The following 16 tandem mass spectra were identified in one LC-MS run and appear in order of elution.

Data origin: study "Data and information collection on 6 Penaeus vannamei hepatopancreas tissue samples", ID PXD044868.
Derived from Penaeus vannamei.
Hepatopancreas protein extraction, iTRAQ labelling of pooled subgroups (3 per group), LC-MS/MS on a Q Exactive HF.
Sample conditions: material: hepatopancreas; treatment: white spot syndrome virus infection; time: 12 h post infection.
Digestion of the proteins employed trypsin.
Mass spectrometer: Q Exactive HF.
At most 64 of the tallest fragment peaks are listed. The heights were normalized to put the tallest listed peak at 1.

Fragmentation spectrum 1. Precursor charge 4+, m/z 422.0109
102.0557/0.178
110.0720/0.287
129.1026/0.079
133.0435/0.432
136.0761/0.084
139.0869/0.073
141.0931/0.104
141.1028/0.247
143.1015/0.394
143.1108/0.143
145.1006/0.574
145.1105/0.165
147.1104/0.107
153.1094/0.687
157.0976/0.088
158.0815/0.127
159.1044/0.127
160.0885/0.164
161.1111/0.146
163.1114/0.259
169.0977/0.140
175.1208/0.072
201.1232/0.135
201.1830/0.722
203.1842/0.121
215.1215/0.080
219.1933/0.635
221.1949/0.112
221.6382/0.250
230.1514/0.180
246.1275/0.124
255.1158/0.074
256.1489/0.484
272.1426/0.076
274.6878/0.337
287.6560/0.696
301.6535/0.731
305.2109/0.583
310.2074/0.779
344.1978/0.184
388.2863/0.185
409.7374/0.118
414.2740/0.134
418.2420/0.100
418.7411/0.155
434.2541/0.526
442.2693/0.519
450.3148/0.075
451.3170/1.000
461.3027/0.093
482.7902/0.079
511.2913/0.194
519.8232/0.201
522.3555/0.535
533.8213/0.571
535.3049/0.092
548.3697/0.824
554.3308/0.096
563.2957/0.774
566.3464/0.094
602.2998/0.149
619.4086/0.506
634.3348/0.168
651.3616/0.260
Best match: [+304.2054]-EEAK[+304.2054]PAK[+304.2054] 99%
Formula: C54[13C]21H129N18[15N]3O21 | Calculated monoisotopic mass: 1684.0287 Da | Mass error: -8.4 ppm | Backbone bonds with an ion: 6 of 6
Annotated peaks: [(451.3170, "y1"), (522.3555, "y2"), (619.4086, "y3"), (310.2074, "y3++"), (434.2541, "b1"), (563.2957, "b2"), (634.3348, "b3"), (533.8213, "b4++"), (535.3049, "a2"), (102.0557, "E immonium"), (305.2109, "cleaved tag")]

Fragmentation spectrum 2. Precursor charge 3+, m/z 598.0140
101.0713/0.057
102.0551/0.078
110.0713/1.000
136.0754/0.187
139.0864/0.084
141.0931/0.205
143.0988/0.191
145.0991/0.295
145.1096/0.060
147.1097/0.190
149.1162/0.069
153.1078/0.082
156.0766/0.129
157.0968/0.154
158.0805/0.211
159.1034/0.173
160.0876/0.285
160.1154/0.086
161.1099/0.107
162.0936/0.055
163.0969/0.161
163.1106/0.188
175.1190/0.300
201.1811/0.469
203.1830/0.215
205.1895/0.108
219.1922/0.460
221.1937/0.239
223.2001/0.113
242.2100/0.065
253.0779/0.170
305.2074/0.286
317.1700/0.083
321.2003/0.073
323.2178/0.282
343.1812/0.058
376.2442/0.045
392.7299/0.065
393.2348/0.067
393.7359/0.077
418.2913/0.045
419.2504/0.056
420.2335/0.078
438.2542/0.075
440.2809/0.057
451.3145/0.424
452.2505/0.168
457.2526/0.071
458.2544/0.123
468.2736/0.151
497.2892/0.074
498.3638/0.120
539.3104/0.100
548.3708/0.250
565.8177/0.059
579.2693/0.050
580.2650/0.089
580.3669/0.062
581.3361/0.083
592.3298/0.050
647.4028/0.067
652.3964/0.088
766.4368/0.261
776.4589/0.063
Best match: [+304.2054]-YAINHLNNPK[+304.2054] 99%
Formula: C67[13C]14H130N22[15N]2O21 | Calculated monoisotopic mass: 1791.0253 Da | Mass error: -2.8 ppm | Backbone bonds with an ion: 9 of 9
Annotated peaks: [(451.3145, "y1"), (548.3708, "y2"), (776.4589, "y4"), (468.2736, "b1"), (539.3104, "b2"), (652.3964, "b3"), (766.4368, "b4"), (452.2505, "b5++"), (565.8177, "b7++"), (440.2809, "a1"), (592.3298, "precursor-NH3+++"), (110.0713, "H immonium"), (136.0754, "Y immonium")]

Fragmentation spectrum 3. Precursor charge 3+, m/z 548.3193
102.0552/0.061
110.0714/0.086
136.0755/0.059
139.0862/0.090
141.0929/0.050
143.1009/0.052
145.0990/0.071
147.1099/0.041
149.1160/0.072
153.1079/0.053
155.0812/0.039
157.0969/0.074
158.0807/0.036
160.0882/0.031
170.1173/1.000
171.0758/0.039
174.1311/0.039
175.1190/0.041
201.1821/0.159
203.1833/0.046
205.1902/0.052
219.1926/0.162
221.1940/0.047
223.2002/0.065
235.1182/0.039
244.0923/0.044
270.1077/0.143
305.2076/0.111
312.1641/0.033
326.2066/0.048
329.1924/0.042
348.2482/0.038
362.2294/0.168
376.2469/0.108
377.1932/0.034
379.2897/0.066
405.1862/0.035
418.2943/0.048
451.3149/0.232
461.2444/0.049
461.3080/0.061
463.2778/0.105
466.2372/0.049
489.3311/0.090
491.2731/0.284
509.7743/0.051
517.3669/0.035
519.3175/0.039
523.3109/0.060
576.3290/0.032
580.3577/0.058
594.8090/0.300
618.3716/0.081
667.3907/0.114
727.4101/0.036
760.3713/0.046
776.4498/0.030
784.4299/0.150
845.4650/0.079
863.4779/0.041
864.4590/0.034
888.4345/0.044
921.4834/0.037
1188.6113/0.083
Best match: [+304.2054]-AIETGSLSEK[+304.2054] 99%
Formula: C57[13C]14H123N17[15N]2O24 | Calculated monoisotopic mass: 1641.9399 Da | Mass error: -2.3 ppm | Backbone bonds with an ion: 8 of 9
Annotated peaks: [(451.3149, "y1"), (580.3577, "y2"), (667.3907, "y3"), (376.2469, "b1"), (489.3311, "b2"), (618.3716, "b3"), (776.4498, "b5"), (863.4779, "b6"), (845.4650, "b6-H2O"), (348.2482, "a1"), (102.0552, "E immonium")]

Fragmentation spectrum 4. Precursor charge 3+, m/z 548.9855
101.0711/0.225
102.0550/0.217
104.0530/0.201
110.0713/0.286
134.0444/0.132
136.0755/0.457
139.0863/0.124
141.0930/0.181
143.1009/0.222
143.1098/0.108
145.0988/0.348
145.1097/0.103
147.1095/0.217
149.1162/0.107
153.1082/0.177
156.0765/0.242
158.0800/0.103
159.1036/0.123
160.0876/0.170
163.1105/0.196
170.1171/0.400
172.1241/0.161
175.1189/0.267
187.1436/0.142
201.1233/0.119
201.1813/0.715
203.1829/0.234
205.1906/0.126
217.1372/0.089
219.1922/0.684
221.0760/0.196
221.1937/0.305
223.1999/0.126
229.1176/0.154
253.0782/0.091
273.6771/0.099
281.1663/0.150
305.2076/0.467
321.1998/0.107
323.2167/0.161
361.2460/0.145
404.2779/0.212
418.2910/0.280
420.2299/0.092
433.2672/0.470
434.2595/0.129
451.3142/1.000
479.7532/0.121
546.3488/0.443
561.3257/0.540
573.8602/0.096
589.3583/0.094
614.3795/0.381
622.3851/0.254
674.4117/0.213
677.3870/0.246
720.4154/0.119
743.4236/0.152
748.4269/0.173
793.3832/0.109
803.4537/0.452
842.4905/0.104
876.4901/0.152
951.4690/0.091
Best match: [+304.2054]-QQLEVEYK[+304.2054] 99%
Formula: C60[13C]14H121N17[15N]2O22 | Calculated monoisotopic mass: 1643.9344 Da | Mass error: +0.2 ppm | Backbone bonds with an ion: 7 of 7
Annotated peaks: [(451.3142, "y1"), (614.3795, "y2"), (743.4236, "y3"), (842.4905, "y4"), (433.2672, "b1"), (561.3257, "b2"), (674.4117, "b3"), (803.4537, "b4"), (101.0711, "Q immonium"), (102.0550, "E immonium"), (136.0755, "Y immonium")]

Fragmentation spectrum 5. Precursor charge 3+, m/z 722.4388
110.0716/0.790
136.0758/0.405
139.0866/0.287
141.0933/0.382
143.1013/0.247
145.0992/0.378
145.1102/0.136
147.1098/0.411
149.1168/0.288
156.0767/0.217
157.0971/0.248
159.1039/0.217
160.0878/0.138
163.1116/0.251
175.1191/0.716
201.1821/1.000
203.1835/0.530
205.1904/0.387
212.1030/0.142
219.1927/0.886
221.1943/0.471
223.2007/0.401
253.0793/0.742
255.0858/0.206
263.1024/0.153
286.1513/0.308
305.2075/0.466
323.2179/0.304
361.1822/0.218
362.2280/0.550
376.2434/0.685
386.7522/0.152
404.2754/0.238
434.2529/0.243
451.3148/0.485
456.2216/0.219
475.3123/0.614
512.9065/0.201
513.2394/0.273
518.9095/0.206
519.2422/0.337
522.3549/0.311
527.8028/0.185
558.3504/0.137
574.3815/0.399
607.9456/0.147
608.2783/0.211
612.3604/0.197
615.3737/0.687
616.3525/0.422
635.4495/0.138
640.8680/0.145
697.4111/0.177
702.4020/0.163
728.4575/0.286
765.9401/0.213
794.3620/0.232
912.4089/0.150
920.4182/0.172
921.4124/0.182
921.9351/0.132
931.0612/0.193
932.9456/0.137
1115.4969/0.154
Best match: [+304.2054]-ELK[+304.2054]EDGIHLAK[+304.2054] 90%
Formula: C76[13C]21H165N24[15N]3O27 | Calculated monoisotopic mass: 2164.2984 Da | Mass error: -1.8 ppm | Backbone bonds with an ion: 7 of 10
Annotated peaks: [(451.3148, "y1"), (522.3549, "y2"), (386.7522, "y4++"), (434.2529, "b1"), (612.3604, "b5++"), (640.8680, "b6++"), (697.4111, "b7++"), (765.9401, "b8++"), (110.0716, "H immonium")]

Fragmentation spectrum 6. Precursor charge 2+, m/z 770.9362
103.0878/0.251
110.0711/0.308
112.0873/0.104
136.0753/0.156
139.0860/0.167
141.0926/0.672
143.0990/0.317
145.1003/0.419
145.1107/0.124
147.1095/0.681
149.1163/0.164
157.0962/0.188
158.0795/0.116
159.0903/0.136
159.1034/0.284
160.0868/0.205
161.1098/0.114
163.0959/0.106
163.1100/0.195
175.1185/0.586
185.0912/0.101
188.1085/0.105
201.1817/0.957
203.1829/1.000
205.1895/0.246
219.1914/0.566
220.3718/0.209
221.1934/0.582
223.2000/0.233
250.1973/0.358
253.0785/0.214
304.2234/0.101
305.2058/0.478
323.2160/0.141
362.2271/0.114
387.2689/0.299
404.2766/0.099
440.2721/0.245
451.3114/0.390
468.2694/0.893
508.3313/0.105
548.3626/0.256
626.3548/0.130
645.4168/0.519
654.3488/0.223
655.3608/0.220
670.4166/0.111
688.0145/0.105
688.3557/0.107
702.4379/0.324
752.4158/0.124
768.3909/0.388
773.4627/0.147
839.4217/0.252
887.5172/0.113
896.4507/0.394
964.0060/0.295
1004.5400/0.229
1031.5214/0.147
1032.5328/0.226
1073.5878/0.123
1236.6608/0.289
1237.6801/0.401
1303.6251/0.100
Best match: [+304.2054]-YWNAGPPK[+304.2054] 99%
Formula: C59[13C]14H109N17[15N]2O17 | Calculated monoisotopic mass: 1539.8659 Da | Mass error: -5.2 ppm | Backbone bonds with an ion: 7 of 7
Annotated peaks: [(451.3114, "y1"), (548.3626, "y2"), (645.4168, "y3"), (702.4379, "y4"), (773.4627, "y5"), (887.5172, "y6"), (1073.5878, "y7"), (468.2694, "b1"), (654.3488, "b2"), (768.3909, "b3"), (839.4217, "b4"), (896.4507, "b5"), (440.2721, "a1"), (626.3548, "a2"), (136.0753, "Y immonium"), (159.0903, "W immonium")]

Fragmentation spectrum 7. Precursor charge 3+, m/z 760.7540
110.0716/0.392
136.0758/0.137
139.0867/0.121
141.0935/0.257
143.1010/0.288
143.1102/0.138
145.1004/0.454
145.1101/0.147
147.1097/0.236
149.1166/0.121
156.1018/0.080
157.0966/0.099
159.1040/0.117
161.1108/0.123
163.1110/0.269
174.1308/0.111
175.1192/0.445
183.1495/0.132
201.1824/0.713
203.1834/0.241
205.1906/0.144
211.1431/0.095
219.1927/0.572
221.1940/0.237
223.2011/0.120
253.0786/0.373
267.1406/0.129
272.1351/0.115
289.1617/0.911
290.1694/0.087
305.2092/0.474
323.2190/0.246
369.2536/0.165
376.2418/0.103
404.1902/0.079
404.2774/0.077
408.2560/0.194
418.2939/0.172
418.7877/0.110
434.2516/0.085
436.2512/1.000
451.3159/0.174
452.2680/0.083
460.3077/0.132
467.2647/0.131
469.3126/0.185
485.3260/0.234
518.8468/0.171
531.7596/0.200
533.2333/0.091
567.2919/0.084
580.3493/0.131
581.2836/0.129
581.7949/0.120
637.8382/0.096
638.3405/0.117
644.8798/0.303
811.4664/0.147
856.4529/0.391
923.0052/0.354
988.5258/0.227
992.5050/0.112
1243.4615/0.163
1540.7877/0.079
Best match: [+304.2054]-MPSGSLDK[+304.2054]PLIEDNR 99%
Formula: C84[13C]14H166N26[15N]2O31S | Calculated monoisotopic mass: 2279.2405 Da | Mass error: -0.1 ppm | Backbone bonds with an ion: 7 of 14
Annotated peaks: [(175.1192, "y1"), (289.1617, "y2"), (404.1902, "y3"), (533.2333, "y4"), (856.4529, "y7"), (644.8798, "y8++"), (923.0052, "y14++"), (436.2512, "b1"), (992.5050, "b7"), (272.1351, "y2-NH3"), (408.2560, "a1")]

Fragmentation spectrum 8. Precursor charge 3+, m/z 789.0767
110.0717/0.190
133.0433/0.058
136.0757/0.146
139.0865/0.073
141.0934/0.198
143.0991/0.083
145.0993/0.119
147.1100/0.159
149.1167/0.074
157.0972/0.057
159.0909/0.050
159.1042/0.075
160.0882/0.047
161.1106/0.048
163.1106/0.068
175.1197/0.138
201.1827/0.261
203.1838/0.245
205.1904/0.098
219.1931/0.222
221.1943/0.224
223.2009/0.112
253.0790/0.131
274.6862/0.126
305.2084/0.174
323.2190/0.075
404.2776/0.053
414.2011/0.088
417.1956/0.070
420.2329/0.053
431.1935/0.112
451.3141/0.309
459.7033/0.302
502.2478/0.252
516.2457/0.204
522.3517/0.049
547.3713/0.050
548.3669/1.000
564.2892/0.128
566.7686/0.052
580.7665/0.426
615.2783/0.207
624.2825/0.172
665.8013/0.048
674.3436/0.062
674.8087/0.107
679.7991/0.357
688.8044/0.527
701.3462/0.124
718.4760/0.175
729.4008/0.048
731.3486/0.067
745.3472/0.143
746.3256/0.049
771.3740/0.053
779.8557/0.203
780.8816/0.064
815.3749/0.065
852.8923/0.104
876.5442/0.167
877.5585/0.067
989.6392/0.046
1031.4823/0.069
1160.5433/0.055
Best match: [+304.2054]-GSDHC[+57.0215]GIESEISAGLPK[+304.2054] 99%
Formula: C86[13C]14H165N27[15N]2O34S | Calculated monoisotopic mass: 2364.2205 Da | Mass error: -5.2 ppm | Backbone bonds with an ion: 13 of 16
Annotated peaks: [(451.3141, "y1"), (548.3669, "y2"), (274.6862, "y2++"), (718.4760, "y4"), (876.5442, "y6"), (989.6392, "y7"), (564.2892, "b3"), (701.3462, "b4"), (431.1935, "b5++"), (459.7033, "b6++"), (1031.4823, "b7"), (516.2457, "b7++"), (1160.5433, "b8"), (580.7665, "b8++"), (624.2825, "b9++"), (688.8044, "b10++"), (745.3472, "b11++"), (852.8923, "b14++"), (615.2783, "b9-H2O++"), (679.7991, "b10-H2O++"), (779.8557, "b12-H2O++"), (815.3749, "b13-H2O++"), (417.1956, "int SEIS"), (110.0717, "H immonium"), (133.0433, "C(cam) immonium")]

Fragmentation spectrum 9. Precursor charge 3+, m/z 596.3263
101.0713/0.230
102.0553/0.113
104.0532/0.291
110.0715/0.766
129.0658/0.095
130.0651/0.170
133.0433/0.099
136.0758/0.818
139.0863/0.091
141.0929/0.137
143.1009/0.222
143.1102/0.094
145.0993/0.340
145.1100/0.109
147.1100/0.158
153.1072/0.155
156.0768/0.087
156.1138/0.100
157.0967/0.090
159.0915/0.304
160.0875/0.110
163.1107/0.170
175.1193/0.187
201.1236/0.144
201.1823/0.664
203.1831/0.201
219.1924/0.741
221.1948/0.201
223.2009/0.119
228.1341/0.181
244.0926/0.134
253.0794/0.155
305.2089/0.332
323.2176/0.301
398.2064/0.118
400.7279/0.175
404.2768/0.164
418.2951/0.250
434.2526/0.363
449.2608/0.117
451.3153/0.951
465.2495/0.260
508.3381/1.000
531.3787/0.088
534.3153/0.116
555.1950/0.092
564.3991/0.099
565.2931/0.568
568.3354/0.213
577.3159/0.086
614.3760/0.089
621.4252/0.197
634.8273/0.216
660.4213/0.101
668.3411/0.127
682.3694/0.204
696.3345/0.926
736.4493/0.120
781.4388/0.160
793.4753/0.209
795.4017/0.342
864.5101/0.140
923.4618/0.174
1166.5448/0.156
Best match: [+304.2054]-EMMVQAGDLGK[+304.2054] 99%
Formula: C62[13C]14H131N19[15N]2O23S2 | Calculated monoisotopic mass: 1785.9579 Da | Mass error: -0.4 ppm | Backbone bonds with an ion: 10 of 10
Annotated peaks: [(451.3153, "y1"), (508.3381, "y2"), (621.4252, "y3"), (736.4493, "y4"), (793.4753, "y5"), (864.5101, "y6"), (434.2526, "b1"), (565.2931, "b2"), (696.3345, "b3"), (795.4017, "b4"), (923.4618, "b5"), (1166.5448, "b8"), (668.3411, "a3"), (244.0926, "int AGD"), (101.0713, "Q immonium"), (102.0553, "E immonium"), (104.0532, "M immonium")]

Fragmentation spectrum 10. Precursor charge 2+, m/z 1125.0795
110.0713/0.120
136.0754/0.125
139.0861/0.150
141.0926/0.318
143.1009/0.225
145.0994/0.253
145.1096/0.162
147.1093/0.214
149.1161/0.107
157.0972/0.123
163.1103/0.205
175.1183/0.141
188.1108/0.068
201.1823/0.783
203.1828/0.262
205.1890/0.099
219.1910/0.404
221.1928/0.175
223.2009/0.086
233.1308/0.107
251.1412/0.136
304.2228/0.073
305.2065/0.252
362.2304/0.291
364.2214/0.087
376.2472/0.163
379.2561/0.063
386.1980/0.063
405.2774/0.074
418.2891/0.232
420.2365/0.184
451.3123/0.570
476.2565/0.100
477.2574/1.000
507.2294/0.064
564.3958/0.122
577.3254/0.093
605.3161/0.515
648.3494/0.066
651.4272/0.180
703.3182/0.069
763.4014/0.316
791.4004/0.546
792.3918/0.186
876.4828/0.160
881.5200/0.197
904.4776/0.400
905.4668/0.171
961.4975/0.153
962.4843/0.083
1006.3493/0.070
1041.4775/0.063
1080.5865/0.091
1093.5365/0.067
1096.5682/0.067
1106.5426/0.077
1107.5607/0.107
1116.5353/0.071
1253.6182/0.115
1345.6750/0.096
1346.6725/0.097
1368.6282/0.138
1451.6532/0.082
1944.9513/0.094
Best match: [+304.2054]-GDQWIGYEDTESLK[+304.2054] 99%
Formula: C86[13C]14H153N23[15N]2O33 | Calculated monoisotopic mass: 2248.1473 Da | Mass error: -1.3 ppm | Backbone bonds with an ion: 11 of 13
Annotated peaks: [(451.3123, "y1"), (564.3958, "y2"), (651.4272, "y3"), (881.5200, "y5"), (1345.6750, "y9"), (362.2304, "b1"), (477.2574, "b2"), (605.3161, "b3"), (791.4004, "b4"), (904.4776, "b5"), (961.4975, "b6"), (1253.6182, "b8"), (1368.6282, "b9"), (1107.5607, "y7-H2O"), (1106.5426, "b7-H2O"), (1451.6532, "b10-H2O"), (577.3254, "a3"), (763.4014, "a4"), (876.4828, "a5"), (136.0754, "Y immonium"), (1346.6725, "y9 M+1")]

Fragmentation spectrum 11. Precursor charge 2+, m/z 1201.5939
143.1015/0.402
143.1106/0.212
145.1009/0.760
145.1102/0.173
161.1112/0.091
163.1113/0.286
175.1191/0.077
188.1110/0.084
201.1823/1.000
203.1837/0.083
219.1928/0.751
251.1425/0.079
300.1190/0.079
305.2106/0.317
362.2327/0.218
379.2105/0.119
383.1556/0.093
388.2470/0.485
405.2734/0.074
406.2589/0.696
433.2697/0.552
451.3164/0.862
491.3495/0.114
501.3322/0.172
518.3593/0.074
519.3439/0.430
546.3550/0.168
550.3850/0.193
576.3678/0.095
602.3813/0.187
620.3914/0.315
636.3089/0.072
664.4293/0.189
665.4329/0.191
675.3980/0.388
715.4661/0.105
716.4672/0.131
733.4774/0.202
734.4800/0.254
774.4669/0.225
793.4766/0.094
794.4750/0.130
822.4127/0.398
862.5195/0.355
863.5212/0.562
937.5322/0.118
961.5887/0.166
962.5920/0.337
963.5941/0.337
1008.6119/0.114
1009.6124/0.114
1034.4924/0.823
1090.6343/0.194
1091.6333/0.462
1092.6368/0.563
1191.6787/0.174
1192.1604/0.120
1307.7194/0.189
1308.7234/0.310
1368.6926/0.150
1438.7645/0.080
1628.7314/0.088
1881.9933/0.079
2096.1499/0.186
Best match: [+304.2054]-QLEVYTTGGDPDSVAGEFGR 99%
Formula: C97[13C]7H160N27[15N]O37 | Calculated monoisotopic mass: 2401.1704 Da | Mass error: +1.2 ppm | Backbone bonds with an ion: 10 of 19
Annotated peaks: [(175.1191, "y1"), (379.2105, "y3"), (636.3089, "y6"), (822.4127, "y8"), (1034.4924, "y10"), (1628.7314, "y16"), (433.2697, "b1"), (546.3550, "b2"), (675.3980, "b3"), (774.4669, "b4"), (937.5322, "b5"), (1368.6926, "b10"), (405.2734, "a1"), (518.3593, "a2"), (305.2106, "cleaved tag")]

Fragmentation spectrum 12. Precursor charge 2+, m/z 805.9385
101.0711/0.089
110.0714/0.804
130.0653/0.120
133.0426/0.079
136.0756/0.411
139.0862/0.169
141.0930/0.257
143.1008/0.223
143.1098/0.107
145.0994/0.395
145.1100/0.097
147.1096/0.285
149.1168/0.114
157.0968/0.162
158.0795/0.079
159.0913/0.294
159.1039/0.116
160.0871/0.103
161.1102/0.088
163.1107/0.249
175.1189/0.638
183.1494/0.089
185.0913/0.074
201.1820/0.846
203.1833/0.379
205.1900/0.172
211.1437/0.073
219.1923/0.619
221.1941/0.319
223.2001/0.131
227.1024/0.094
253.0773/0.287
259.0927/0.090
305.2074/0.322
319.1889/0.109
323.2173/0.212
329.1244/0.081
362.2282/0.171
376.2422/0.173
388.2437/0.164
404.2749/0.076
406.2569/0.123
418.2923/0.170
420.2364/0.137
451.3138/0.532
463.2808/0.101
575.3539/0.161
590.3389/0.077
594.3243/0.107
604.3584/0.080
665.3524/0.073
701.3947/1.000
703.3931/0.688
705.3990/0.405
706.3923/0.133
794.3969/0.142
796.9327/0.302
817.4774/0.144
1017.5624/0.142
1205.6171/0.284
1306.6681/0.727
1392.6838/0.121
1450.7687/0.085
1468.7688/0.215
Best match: [+304.2054]-TGMAEIETSLVR 90%
Formula: C61[13C]7H119N18[15N]O23S | Calculated monoisotopic mass: 1609.8652 Da | Mass error: -1.7 ppm | Backbone bonds with an ion: 7 of 11
Annotated peaks: [(175.1189, "y1"), (575.3539, "y5"), (817.4774, "y7"), (1017.5624, "y9"), (1205.6171, "y11"), (406.2569, "b1"), (463.2808, "b2"), (594.3243, "b3"), (665.3524, "b4"), (794.3969, "b5"), (796.9327, "precursor-H2O++")]

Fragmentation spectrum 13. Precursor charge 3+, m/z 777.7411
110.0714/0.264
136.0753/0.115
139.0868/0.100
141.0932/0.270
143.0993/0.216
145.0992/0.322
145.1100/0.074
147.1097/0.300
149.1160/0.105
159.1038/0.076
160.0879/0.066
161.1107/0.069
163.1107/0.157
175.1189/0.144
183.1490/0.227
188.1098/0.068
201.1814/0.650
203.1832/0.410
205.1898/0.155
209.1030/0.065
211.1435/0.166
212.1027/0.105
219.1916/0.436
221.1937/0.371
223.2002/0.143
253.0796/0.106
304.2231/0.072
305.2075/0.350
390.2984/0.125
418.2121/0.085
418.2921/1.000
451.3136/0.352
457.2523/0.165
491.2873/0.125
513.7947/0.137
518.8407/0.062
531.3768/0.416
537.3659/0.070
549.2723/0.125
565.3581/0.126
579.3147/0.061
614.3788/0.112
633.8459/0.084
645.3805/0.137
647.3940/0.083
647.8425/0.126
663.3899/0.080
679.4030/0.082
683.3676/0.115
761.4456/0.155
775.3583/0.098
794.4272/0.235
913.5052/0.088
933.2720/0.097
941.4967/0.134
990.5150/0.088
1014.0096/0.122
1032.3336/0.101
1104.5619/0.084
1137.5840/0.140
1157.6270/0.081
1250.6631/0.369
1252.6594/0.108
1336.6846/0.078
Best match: [+304.2054]-WIK[+304.2054]FEEDVEEGGER 90%
Formula: C90[13C]14H159N25[15N]2O33 | Calculated monoisotopic mass: 2330.2004 Da | Mass error: +0.5 ppm | Backbone bonds with an ion: 4 of 13
Annotated peaks: [(175.1189, "y1"), (775.3583, "y7"), (491.2873, "b1"), (518.8407, "b3++")]
Likely also present: [+304.2054]-LFNDFYK[+304.2054] (2+, m/z 777.93): y2 614.3788, b3 679.4030, y3 761.4456, b5 941.4967, y5 990.5150, b6 1104.5619, y6 1137.5840

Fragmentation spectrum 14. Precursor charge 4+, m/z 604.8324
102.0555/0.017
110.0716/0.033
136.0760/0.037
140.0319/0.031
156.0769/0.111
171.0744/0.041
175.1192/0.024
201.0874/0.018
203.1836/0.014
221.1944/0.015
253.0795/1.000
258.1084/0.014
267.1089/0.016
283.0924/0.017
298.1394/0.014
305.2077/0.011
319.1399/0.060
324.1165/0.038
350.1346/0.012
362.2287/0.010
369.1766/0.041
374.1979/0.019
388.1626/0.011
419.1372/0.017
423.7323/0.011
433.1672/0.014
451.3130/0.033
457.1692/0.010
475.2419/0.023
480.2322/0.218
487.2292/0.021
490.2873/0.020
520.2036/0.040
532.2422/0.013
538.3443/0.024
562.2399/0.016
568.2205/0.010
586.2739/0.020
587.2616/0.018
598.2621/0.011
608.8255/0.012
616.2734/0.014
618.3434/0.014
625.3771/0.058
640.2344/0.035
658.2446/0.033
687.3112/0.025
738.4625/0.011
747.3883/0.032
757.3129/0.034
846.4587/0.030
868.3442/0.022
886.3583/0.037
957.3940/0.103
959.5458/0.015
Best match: [+304.2054]-GQQEVLQEYGELISSK[+304.2054] 90%
Formula: C92[13C]14H174N26[15N]2O35 | Calculated monoisotopic mass: 2415.3107 Da | Mass error: -4.2 ppm | Backbone bonds with an ion: 10 of 15
Annotated peaks: [(451.3130, "y1"), (538.3443, "y2"), (625.3771, "y3"), (738.4625, "y4"), (362.2287, "b1"), (490.2873, "b2"), (618.3434, "b3"), (747.3883, "b4"), (846.4587, "b5"), (959.5458, "b6"), (102.0555, "E immonium"), (136.0760, "Y immonium"), (305.2077, "cleaved tag")]

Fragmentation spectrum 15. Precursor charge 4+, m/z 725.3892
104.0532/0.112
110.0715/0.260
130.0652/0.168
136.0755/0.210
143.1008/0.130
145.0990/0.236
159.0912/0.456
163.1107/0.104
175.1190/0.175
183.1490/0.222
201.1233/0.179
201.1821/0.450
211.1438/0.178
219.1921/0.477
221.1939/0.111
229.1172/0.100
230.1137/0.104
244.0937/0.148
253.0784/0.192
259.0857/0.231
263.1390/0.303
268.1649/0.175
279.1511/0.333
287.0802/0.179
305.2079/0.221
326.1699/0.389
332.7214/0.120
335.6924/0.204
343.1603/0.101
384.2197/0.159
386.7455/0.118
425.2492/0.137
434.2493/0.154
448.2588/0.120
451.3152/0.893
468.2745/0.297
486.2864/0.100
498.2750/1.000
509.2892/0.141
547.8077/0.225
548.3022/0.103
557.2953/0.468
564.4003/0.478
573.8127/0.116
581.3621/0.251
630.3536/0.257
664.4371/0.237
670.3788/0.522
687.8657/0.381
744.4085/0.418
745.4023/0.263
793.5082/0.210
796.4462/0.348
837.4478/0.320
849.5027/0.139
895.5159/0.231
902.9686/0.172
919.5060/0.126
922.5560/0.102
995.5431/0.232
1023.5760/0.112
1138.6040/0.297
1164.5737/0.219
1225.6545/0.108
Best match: [+304.2054]-HDLPLDVMWLDIEHTDGK[+304.2054]R 99%
Formula: C115[13C]14H204N34[15N]2O37S | Calculated monoisotopic mass: 2897.5319 Da | Mass error: -1.5 ppm | Backbone bonds with an ion: 13 of 18
Annotated peaks: [(175.1190, "y1"), (664.4371, "y3"), (332.7214, "y3++"), (509.2892, "y6++"), (573.8127, "y7++"), (630.3536, "y8++"), (687.8657, "y9++"), (744.4085, "y10++"), (837.4478, "y11++"), (902.9686, "y12++"), (557.2953, "b2"), (279.1511, "b2++"), (670.3788, "b3"), (335.6924, "b3++"), (384.2197, "b4++"), (995.5431, "b6"), (498.2750, "b6++"), (547.8077, "b7++"), (1225.6545, "b8"), (183.1490, "int LP-CO"), (201.1233, "int DL-CO"), (211.1438, "int LP"), (229.1172, "int DL"), (326.1699, "int DLP"), (104.0532, "M immonium"), (110.0715, "H immonium"), (159.0912, "W immonium")]
Likely also present: [+304.2054]-YLSQVQDLETQLK[+304.2054] (3+, m/z 725.08): y1 451.3152, y2 564.4003, b2 581.3621, y4 793.5082, b4 796.4462, b5 895.5159, b6 1023.5760, b7 1138.6040

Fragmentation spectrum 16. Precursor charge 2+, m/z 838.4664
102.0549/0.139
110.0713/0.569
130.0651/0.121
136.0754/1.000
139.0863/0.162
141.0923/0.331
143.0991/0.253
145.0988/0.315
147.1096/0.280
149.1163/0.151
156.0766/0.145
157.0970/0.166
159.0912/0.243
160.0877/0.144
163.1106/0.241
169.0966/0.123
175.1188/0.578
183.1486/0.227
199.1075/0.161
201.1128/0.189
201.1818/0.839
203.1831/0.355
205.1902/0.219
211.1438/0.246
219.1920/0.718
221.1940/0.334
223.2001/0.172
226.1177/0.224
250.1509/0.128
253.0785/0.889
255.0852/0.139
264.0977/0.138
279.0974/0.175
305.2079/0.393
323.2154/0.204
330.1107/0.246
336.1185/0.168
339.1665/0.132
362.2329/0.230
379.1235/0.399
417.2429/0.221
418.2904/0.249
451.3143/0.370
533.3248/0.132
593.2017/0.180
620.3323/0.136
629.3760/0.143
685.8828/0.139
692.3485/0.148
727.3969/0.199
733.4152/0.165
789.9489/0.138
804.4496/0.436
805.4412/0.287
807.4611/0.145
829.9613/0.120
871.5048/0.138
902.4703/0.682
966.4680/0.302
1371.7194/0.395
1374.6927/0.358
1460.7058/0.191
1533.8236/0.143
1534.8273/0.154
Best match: [+304.2054]-GSENLLEAAVAAAR 90%
Formula: C64[13C]7H122N21[15N]O24 | Calculated monoisotopic mass: 1674.9208 Da | Mass error: -1.5 ppm | Backbone bonds with an ion: 5 of 13
Annotated peaks: [(175.1188, "y1"), (629.3760, "y7"), (871.5048, "y9"), (362.2329, "b1"), (692.3485, "b4"), (805.4412, "b5"), (829.9613, "precursor-NH3++"), (102.0549, "E immonium")]